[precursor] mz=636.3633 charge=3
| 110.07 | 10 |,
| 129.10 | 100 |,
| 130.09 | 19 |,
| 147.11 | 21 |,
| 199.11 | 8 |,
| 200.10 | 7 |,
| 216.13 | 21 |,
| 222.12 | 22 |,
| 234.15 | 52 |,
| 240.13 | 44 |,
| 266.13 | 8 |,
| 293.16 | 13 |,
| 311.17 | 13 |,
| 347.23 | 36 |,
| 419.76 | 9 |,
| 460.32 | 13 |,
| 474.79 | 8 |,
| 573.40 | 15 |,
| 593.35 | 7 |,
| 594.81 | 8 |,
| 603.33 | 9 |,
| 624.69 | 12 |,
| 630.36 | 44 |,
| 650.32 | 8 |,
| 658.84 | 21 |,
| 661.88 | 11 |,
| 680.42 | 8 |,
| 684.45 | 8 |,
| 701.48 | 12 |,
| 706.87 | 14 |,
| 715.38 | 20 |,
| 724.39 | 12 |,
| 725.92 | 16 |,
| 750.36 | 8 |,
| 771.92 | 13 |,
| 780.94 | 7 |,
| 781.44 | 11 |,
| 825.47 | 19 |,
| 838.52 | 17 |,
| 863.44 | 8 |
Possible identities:
1. EKAQKLNEQHQLILSK: 99%
Precursor mass error: +2.3 ppm
Share of listed intensity explained: 83%
Backbone bonds with an ion: 10 of 15
Measured neutral mass: 1906.068 Da
Order taken from the database: A3-Q4, L6-Q9, H10-Q11
Annotation: Imm-H = 110.07, y1-H2O = 129.10, y1-NH3 = 130.09, y1 = 147.11, internal AQ = 200.10, y2-H2O = 216.13, y2 = 234.15, b2-H2O = 240.13, internal QH = 266.13, b3-H2O = 311.17, y3 = 347.23, y7^2 = 419.76, y4 = 460.32, y8-H2O^2 = 474.79, y5 = 573.40, y15^3 = 593.35, b10-H2O^2 = 594.81, precursor-H2O^3 = 630.36, b11-H2O^2 = 658.84, y11^2 = 661.88, b6-H2O = 680.42, b12-H2O^2 = 715.38, b12^2 = 724.39, y12^2 = 725.92, b13-H2O^2 = 771.92, y13-H2O^2 = 780.94, y13-NH3^2 = 781.44, y14^2 = 825.47, y7 = 838.52

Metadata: Source species: Homo sapiens. The digestion used trypsin. The spectra were recorded with HCD fragmentation.